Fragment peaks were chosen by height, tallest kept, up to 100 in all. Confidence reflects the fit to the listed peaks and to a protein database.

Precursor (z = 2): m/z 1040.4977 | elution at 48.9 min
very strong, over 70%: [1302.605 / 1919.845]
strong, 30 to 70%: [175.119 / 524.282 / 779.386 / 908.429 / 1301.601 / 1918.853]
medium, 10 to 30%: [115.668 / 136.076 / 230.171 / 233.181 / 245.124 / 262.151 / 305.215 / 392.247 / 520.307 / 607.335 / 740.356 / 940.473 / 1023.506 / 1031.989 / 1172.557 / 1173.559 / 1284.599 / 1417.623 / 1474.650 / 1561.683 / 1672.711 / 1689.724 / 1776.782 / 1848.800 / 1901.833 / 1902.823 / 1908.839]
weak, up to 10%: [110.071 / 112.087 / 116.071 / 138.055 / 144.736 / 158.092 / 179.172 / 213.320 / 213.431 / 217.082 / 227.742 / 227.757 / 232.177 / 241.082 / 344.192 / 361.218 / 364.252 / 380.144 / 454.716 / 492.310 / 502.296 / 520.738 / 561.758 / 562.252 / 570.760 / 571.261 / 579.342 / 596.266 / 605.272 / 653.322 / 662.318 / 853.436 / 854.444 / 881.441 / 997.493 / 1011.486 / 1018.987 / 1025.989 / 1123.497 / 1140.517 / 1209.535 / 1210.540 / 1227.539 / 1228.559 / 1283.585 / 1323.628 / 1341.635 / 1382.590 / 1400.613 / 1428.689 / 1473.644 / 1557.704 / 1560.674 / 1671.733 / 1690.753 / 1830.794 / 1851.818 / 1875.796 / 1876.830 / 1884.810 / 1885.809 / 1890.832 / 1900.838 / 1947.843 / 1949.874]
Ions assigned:
immonium R-NH3	112.087
immonium Y	136.076
y1-NH3	158.092
y1	175.119
int. SE	217.082
y2-NH3	245.124
y2	262.151
cleaved tag	305.215
y3-NH3	344.192
y3	361.218
a1	364.252
int. SEY	380.144
b1	392.247
a2	492.310
b2-H2O	502.296
b2	520.307
y4	524.282
a3	579.342
b3	607.335
y5	653.322
y6	740.356
b5	779.386
y7	853.436
b6	908.429
y8	940.473
y9-H2O	1023.506
precursor-NH3^2+	1031.989
b8-NH3	1123.497
b8	1140.517
y10	1172.557
b9-H2O	1209.535
b9-NH3	1210.540
b9	1227.539
y11-H2O	1283.585
y11	1301.601
y13	1473.644
y14	1560.674
y15-NH3	1671.733
Sequence: (tmtpro)-SQSGDEMTSLSEYVSR (99%)
Modified residues: a TMTpro tag on the N-terminus
Theoretical neutral mass: 2078.9751 Da
Precursor error: +2.8 ppm
Protein match: Heat shock protein HSP 90-beta (HSP90AB1, P08238)
Location: 460-475
Species: Homo sapiens
Residues whose order the peaks leave open: G4-D5, M7-T8

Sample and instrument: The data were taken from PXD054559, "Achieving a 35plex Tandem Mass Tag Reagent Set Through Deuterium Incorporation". The sample was taken from Homo sapiens. Sample details: material: cells. Digestion: trypsin. Fragmentation | HCD.